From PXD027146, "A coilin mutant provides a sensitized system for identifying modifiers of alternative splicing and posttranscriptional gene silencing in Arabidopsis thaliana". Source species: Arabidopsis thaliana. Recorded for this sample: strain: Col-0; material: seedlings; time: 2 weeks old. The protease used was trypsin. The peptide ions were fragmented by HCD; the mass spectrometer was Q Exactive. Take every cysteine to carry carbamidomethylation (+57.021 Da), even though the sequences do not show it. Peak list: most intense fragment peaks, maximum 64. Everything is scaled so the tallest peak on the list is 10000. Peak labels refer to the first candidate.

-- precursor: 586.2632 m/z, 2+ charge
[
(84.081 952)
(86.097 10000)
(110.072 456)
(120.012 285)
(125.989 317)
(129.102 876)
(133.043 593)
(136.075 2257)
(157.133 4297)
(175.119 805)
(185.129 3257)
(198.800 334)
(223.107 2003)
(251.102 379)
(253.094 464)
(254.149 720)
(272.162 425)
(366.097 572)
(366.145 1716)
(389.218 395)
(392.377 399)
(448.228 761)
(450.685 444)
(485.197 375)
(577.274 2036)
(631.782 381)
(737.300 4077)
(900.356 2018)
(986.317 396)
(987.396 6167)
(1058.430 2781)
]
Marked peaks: y1 175.119, y3 448.228, y4 577.274, y5 737.300, y6 900.356, y6^2+ 450.685, y7 987.396, y8 1058.430, b2 185.129, b3 272.162, y7-H2O^2+ 485.197, b3-H2O 254.149, a2 157.133, SY-CO internal 223.107, SY internal 251.102, imm L/I 86.097, imm C(cam) 133.043, imm Y 136.075
Best candidate: IASYCESWR, high
Monoisotopic mass: 1170.5128 Da | Explained intensity: 85% | Backbone bonds with an ion: 7 of 8 | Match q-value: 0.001 | Precursor neutral mass: 1170.512 Da